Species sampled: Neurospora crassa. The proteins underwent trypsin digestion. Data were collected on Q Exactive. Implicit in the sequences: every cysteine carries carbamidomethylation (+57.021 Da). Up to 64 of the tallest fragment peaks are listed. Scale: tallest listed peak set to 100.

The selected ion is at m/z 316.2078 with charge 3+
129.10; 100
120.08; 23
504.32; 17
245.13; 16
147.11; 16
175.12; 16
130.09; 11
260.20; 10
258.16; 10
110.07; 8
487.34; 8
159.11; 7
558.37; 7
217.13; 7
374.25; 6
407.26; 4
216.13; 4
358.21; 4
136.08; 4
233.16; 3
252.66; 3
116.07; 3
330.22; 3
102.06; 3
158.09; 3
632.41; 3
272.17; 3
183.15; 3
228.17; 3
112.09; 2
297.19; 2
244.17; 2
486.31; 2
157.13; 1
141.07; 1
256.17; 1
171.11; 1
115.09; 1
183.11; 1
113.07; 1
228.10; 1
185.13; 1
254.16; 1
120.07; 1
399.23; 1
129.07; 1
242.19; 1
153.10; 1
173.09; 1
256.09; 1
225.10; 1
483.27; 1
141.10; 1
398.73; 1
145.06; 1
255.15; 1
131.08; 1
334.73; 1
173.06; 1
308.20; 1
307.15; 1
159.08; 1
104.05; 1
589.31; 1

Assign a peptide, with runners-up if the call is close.
#1 SKVKPFIK [almost certain, 99%]

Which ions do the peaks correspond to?
F immonium (120.08), y1-18 (129.10), y1-17 (130.09), y1 (147.11), b2 (216.13), y2-18 (242.19), y4^2+ (252.66), y2 (260.20), b3-18 (297.19), y5-17^2+ (308.20), PFI internal (358.21), y3 (407.26), y4-18 (486.31), y4 (504.32), y5 (632.41)

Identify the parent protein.
60S ribosomal protein L27 (NCU01827, Q1K580), residues 65 to 72.

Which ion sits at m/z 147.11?
m/z 147.11 is due to y1, that is, the last residue (K), charge 1+.